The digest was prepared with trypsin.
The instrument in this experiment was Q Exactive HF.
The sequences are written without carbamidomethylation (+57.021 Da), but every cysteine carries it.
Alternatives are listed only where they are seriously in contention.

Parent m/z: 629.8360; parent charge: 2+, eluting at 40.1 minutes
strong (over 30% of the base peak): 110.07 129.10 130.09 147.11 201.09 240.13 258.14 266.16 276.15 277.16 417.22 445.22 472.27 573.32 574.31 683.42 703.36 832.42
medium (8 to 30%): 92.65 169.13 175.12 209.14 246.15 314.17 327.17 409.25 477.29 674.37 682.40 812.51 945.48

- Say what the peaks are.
  175.12 is y1 +R, 246.15 is y2 +A, 703.36 is y6, 832.42 is y7 +E, 945.48 is y8 +L, 201.09 is b2 +EA, 314.17 is b3 +L, 409.25 is b4-H2O

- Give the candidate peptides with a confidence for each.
  - EALLEAKEEAR (99%)

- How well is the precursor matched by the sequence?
  The theoretical value, m/z 629.8355, yields a relative error of +0.8 ppm.

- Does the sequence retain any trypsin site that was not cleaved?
  Yes, 1: after K7.